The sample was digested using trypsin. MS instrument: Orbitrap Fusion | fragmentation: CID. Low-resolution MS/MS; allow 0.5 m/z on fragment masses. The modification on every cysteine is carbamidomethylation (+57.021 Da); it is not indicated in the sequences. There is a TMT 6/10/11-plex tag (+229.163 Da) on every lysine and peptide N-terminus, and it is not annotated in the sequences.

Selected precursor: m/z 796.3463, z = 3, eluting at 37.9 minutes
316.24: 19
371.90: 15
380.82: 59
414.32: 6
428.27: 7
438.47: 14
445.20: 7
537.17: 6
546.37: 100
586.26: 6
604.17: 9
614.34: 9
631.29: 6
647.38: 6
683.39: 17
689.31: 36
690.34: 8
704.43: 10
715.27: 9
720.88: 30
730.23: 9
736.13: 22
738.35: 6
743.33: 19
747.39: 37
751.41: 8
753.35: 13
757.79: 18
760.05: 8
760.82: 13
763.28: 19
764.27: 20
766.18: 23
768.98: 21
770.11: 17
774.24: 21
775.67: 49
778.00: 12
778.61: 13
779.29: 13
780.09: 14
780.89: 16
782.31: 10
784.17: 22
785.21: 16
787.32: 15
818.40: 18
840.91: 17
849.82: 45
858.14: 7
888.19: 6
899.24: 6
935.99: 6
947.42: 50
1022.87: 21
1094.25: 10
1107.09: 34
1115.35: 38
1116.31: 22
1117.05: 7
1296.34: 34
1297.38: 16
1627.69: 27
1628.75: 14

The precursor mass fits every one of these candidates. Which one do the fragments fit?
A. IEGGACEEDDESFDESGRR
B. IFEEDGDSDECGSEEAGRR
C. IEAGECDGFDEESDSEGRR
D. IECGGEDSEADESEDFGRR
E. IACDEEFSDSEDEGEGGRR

(E)
Match counts for b and y ions: 5 for A, 3 for B, 3 for C, 5 for D and 21 for E.

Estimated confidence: 0.99
Explained peaks:
316.24: y6^2+
380.82: y7^2+
414.32: b2
428.27: y4-NH3
438.47: y8^2+
445.20: y4
537.17: y10-H2O^2+
546.37: a3 or y10^2+
604.17: y11^2+
614.34: y6-NH3
631.29: y6
647.38: y12^2+
683.39: b10-H2O^2+
689.31: b4
690.34: b4 M+1
720.88: y13^2+
743.33: y7-NH3
818.40: b5
840.91: y15-H2O^2+
849.82: y15^2+
947.42: b6
1022.87: y18^2+
1107.09: b18^2+
1627.69: b12
1628.75: b12 M+1